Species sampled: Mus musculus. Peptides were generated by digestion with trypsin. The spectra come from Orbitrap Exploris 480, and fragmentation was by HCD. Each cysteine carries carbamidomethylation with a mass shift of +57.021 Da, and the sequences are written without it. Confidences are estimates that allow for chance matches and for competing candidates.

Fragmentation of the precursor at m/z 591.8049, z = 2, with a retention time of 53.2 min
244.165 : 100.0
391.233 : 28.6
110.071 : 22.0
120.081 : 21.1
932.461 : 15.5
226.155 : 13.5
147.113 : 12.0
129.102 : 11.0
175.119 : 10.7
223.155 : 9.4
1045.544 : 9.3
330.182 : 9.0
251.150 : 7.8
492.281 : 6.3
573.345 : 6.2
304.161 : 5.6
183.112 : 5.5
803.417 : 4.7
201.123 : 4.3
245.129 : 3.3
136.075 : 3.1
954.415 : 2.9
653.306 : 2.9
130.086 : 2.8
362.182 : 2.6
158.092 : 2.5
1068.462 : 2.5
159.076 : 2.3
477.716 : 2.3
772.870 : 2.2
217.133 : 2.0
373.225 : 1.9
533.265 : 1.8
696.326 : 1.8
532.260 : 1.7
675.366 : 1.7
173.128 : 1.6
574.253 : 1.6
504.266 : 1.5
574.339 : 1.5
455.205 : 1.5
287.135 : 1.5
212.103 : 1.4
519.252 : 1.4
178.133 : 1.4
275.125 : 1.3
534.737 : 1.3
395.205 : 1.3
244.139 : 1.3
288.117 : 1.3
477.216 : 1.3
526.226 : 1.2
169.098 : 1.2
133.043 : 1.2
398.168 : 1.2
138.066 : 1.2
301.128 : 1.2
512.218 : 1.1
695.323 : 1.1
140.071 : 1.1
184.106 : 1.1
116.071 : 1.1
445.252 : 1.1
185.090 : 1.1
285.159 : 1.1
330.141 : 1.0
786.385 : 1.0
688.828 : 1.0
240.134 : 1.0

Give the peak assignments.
{"175.119": "y1", "675.366": "y5", "803.417": "y6", "932.461": "y7", "1045.544": "y8", "251.150": "b2", "158.092": "y1-NH3", "786.385": "y6-NH3", "362.182": "b3-H2O", "223.155": "a2", "110.071": "Imm-H", "133.043": "Imm-C(cam)"}

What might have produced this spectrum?
HLEQCVQLR
Posterior probability: 0.99

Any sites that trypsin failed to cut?
No, none.

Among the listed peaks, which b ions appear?
b2.

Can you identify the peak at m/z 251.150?
The ion at m/z 251.150 is b2, corresponding to the first 2 residues (HL), charge 1+.